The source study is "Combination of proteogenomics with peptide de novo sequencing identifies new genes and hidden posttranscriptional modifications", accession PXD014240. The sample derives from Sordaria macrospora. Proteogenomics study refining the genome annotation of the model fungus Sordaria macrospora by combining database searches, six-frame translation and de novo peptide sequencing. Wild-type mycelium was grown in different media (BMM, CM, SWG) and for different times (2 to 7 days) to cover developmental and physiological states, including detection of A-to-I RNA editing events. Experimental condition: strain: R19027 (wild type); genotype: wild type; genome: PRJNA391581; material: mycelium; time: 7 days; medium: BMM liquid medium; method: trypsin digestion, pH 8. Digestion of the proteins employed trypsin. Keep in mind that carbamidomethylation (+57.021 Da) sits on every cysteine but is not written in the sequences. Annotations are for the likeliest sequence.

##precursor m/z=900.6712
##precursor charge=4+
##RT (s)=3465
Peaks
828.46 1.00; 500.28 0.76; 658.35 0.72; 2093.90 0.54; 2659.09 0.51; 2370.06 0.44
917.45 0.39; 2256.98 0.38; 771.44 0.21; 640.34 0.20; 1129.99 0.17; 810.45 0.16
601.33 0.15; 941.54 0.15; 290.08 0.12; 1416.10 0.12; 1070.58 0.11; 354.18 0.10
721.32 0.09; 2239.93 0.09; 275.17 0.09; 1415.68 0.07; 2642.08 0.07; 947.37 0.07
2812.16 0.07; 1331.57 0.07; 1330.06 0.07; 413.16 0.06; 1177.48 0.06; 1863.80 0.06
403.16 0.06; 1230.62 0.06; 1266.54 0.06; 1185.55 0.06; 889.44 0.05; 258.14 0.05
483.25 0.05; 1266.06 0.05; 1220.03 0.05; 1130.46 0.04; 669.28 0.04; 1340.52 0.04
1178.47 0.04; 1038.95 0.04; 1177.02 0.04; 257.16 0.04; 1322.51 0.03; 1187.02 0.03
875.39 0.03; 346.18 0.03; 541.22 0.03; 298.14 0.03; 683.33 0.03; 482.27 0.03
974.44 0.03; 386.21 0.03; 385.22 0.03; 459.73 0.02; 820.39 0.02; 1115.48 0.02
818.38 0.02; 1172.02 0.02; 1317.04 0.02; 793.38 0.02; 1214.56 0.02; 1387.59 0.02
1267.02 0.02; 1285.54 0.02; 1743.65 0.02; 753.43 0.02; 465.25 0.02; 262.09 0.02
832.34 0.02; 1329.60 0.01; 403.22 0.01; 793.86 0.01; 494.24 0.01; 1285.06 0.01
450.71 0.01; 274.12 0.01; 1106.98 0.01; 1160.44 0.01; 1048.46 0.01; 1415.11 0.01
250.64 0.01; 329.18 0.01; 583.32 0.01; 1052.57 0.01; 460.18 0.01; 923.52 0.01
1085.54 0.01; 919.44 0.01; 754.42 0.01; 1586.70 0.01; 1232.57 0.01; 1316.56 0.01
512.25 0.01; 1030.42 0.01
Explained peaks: 275.17 [y2+ +QK], 403.22 [y3+ +Q], 500.28 [y4+ +P], 250.64 [y4++], 601.33 [y5+ +T], 658.35 [y6+ +G], 771.44 [y7+ +I], 828.46 [y8+ +G], 941.54 [y9+ +I], 1070.58 [y10+ +E], 1230.62 [y11+ +C], 721.32 [b6+], 818.38 [b7+ +P], 917.45 [b8+ +V], 1085.54 [b10+ +PA], 1329.60 [b12+ +ED], 1863.80 [b16+], 2093.90 [b18+ +TE], 2256.98 [b19+ +Y], 2370.06 [b20+ +L], 1185.55 [b20++], 2659.09 [b22+ +CE], 1330.06 [b22++], 1415.11 [b24++ +IG], 257.16 [y2-H2O+], 258.14 [y2-NH3+], 385.22 [y3-H2O+], 386.21 [y3-NH3+], 482.27 [y4-H2O+], 483.25 [y4-NH3+], 583.32 [y5-H2O+], 640.34 [y6-H2O+], 753.43 [y7-H2O+], 754.42 [y7-NH3+], 810.45 [y8-H2O+], 923.52 [y9-H2O+], 1052.57 [y10-H2O+], 1285.06 [y22-NH3++], 450.71 [b8-NH3++], 1038.95 [b18-NH3++], 2239.93 [b19-NH3+], 1177.02 [b20-NH3++], 2642.08 [b22-NH3+], 2812.16 [b24-NH3+], 262.09 [int. CE-CO], 274.12 [int. LC], 290.08 [int. CE], 298.14 [int. PAE], 329.18 [int. GIGT], 354.18 [int. PQQ], 403.16 [int. LCE], 413.16 [int. PAED], 541.22 [int. PAEDQ], 669.28 [int. PAEDQQ]
ID: PHKDNEPVPAEDQQYDTEYLCEIGIGTPQQK
Probability: 98%
Modifications: only the fixed ones; Elemental formula: C155H235N41O56S; Calculated mass: 3598.6522 Da; Share of listed intensity explained: 83%; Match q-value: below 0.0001; Protein: Peptidase A1 domain-containing protein (SMACR_07843, A0A8S8ZLD4); Position in protein: 99-129; Species: Sordaria macrospora; Residues whose order the peaks leave open: P1-E6, P9-A10, E11-D12, Q13-D16, T17-E18, Q30-K31